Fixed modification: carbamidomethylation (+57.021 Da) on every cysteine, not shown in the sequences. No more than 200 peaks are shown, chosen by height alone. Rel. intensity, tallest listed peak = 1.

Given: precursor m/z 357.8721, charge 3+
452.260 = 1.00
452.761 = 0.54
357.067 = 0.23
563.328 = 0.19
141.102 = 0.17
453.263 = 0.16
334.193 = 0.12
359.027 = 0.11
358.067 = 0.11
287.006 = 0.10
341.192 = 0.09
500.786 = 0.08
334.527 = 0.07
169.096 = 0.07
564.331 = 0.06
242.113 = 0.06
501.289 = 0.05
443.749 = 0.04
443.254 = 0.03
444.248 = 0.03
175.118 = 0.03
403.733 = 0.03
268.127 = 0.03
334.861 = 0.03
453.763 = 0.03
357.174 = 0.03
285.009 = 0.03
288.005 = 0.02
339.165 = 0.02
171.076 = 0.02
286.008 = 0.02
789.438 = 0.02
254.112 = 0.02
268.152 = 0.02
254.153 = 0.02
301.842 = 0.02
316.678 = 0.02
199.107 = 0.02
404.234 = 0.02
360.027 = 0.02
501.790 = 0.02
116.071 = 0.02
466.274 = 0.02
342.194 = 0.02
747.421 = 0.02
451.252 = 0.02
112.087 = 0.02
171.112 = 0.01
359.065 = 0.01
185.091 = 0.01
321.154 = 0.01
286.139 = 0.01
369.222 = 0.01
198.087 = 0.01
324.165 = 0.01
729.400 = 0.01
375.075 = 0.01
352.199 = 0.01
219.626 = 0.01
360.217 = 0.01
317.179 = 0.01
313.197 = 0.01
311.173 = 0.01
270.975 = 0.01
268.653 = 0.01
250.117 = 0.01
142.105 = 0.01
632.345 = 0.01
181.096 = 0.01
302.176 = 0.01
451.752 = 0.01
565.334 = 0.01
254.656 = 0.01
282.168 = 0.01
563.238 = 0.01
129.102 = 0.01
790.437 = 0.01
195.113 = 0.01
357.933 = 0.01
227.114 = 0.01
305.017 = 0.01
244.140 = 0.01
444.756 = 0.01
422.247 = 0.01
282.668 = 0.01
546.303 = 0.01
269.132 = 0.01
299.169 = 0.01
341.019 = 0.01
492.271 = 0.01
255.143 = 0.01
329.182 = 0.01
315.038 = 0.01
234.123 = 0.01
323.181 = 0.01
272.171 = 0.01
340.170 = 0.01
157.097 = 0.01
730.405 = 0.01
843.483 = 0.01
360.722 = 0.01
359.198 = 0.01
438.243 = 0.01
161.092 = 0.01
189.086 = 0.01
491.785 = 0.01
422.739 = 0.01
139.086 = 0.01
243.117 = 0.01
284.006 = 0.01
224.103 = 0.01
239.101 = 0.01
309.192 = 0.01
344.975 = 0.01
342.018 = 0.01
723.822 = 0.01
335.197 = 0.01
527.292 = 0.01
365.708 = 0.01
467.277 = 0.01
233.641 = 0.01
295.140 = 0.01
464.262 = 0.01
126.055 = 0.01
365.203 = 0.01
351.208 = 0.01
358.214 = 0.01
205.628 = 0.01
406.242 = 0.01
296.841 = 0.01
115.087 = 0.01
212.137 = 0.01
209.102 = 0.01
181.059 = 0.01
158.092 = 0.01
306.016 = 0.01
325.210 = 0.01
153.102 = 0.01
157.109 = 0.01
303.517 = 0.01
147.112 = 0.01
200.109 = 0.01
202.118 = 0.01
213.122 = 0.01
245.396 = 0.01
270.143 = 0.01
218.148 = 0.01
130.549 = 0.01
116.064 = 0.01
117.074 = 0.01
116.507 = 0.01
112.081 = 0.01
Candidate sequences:
1) APPSRPPPPR: 0.99
Modified residues: none; Calculated mass: 1070.5985 Da; Precursor error: -3.8 ppm; Share of listed intensity explained: 70%; From protein: Bridging integrator 2 (BIN2, Q9UBW5); Precursor neutral mass: 1070.594 Da
Annotation: 175.118 (y1), 272.171 (y2), 369.222 (y3), 466.274 (y4), 233.641 (y4++), 563.328 (y5), 282.168 (y5++), 360.217 (y6++), 403.733 (y7++), 452.260 (y8++), 301.842 (y8+++), 500.786 (y9++), 334.193 (y9+++), 169.096 (b2), 255.143 (b5++), 352.199 (b7++), 157.109 (y1-H2O), 158.092 (y1-NH3), 546.303 (y5-NH3), 789.438 (y7-NH3), 443.254 (y8-H2O++), 443.749 (y8-NH3++), 491.785 (y9-H2O++), 492.271 (y9-NH3++), 141.102 (a2), 157.097 (PS-CO internal), 185.091 (PS internal), 195.113 (PP internal), 244.140 (SR internal), 323.181 (PSR-H2O internal), 341.192 (PSR internal), 438.243 (PPSR internal), 632.345 (PPSRPP internal), 112.087 (R-NH3 immonium), 142.105 (a2 isotope), 302.176 (y8+++ isotope), 334.527 (y9+++ isotope), 334.861 (y9+++ 2nd isotope), 335.197 (y9+++ 3rd isotope), 342.194 (PSR internal isotope), 360.722 (y6++ isotope), 404.234 (y7++ isotope), 444.248 (y8-NH3++ isotope), 452.761 (y8++ isotope), 453.263 (y8++ 2nd isotope), 453.763 (y8++ 3rd isotope), 467.277 (y4 isotope), 501.289 (y9++ isotope), 501.790 (y9++ 2nd isotope), 564.331 (y5 isotope), 565.334 (y5 2nd isotope), 790.437 (y7-NH3 isotope)

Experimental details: The sample comes from Homo sapiens. Tandem mass spectra were obtained by HCD.